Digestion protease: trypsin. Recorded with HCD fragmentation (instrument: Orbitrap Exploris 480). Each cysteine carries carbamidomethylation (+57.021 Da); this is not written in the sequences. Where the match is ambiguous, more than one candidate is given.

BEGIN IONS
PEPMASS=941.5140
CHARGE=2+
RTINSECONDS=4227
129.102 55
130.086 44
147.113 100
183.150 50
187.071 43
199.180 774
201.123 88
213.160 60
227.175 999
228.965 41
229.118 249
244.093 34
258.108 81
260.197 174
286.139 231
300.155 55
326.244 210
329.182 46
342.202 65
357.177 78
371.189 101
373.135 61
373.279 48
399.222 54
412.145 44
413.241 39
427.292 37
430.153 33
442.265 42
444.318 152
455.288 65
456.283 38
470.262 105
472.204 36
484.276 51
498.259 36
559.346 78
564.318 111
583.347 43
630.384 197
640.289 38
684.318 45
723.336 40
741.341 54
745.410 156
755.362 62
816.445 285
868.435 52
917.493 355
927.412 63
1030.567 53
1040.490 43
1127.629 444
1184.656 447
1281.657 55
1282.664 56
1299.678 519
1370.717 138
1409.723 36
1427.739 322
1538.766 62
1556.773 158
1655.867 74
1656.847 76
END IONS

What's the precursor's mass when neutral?
1881.013 Da, where the mass equals 2 times (m/z − 1.00728).

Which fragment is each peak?
y1	147.113
y2	260.197
y3	373.279
y4	444.318
y5	559.346
y6	630.384
y7	745.410
y8	816.445
y9	917.493
y11	1127.629
y11 2+	564.318
y12	1184.656
y13	1299.678
y14	1370.717
y15	1427.739
y16	1556.773
b2	227.175
b3	326.244
b4	455.288
b6	583.347
y1-H2O	129.102
y1-NH3	130.086
y4-NH3	427.292
y13-H2O	1281.657
y15-H2O	1409.723
y16-H2O	1538.766
a2	199.180
internal EG	187.071
internal VE-CO	201.123
internal IV	213.160
internal VE	229.118
internal GAN[Deamidated]	244.093
internal EGA	258.108
internal VEG	286.139
internal DAI	300.155
internal IVE	342.202
internal VEGA	357.177
internal EGAN[Deamidated]	373.135
internal IVEG	399.222
internal DAIL	413.241
internal PLTAD	498.259
y13-H2O iso1	1282.664

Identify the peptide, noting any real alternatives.
LIVEGAN[Deamidated]GPLTADADAILK
Reliability: high, 99%

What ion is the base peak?
The peak at m/z 227.175 is b2: the first 2 residues (LI), charge 1+.

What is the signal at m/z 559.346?
The peak at m/z 559.346 belongs to y5, i.e. the last 5 residues (DAILK), charge 1+.